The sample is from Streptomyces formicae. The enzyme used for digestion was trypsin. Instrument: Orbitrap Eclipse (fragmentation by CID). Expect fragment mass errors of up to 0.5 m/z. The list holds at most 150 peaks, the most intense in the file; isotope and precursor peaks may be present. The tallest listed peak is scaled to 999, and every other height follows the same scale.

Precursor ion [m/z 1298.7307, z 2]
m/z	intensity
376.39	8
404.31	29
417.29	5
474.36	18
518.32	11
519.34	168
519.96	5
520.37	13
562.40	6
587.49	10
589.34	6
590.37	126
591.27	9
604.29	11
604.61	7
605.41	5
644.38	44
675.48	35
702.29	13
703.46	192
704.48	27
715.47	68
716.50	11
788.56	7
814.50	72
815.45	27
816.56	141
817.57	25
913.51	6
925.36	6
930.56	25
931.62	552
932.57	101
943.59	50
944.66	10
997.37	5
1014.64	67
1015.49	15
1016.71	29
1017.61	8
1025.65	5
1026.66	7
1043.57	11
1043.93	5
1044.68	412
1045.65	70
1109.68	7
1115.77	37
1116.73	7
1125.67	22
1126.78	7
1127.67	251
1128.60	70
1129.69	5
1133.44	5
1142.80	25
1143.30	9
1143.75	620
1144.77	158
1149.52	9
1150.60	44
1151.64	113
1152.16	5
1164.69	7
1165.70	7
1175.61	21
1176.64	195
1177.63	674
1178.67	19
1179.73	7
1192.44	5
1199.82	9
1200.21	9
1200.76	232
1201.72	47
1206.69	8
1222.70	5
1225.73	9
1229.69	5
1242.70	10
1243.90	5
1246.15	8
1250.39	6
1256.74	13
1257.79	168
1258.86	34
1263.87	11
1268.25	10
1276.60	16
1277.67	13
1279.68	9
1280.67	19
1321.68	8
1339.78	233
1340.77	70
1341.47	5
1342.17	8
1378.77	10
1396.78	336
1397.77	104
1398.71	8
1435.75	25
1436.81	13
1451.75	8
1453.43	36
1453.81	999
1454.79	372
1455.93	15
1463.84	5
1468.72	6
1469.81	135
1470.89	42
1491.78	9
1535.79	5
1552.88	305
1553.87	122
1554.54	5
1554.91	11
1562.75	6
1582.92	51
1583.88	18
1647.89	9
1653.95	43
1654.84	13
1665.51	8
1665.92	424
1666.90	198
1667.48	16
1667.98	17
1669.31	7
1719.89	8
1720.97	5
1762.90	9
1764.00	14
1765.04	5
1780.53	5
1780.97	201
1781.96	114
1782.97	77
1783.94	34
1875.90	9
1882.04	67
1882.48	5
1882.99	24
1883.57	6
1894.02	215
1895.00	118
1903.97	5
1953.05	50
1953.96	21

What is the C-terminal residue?
R (arginine).

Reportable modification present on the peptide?
Yes. On the peptide: a TMTpro tag on the N-terminus.

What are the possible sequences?
1. [TMTpro]-VDAILDLVGGPDLAEVAGLLADR [0.99]

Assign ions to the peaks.
y6 644.38
y7 715.47
y8 814.50
y9 943.59
y10 1014.64
y11 1127.67
y13 1339.78
y14 1396.78
y15 1453.81
y16 1552.88
y17 1665.92
y18 1780.97
y19 1894.02
b1 404.31
b2 519.34
b3 590.37
b4 703.46
b5 816.56
b6 931.62
b7 1044.68
b8 1143.75
b9 1200.76
b10 1257.79
b12 1469.81
b13 1582.92
b14 1653.95
b16 1882.04
b17 1953.05
y15-H2O 1435.75
b8-H2O 1125.67
a4 675.48
a7 1016.71
a8 1115.77
b3+i 591.27
b4+i 704.48
y7+i 716.50
y8+i 815.45
b5+i 817.57
b6+i 932.57
y9+i 944.66
y10+i 1015.49
b7+i 1045.65
b8-H2O+i 1126.78
y11+i 1128.60
b8+i 1144.77
b9+i 1201.72
b10+i 1258.86
y13+i 1340.77
y14+i 1397.77
y15+i 1454.79
b12+i 1470.89
y16+i 1553.87
b13+i 1583.88
b14+i 1654.84
y17+i 1666.90
y18+i 1781.96
y19+i 1895.00
b17+i 1953.96

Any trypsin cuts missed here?
Missed cleavages: none.

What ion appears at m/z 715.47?
Ion y7 is the peak at m/z 715.47: the last 7 residues (AGLLADR), charge 1+.

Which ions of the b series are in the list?
b1, b2, b3, b4, b5, b6, b7, b8, b9, b10, b12, b13, b14, b16 and b17.

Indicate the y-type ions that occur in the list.
y6, y7, y8, y9, y10, y11, y13, y14, y15, y16, y17, y18 and y19.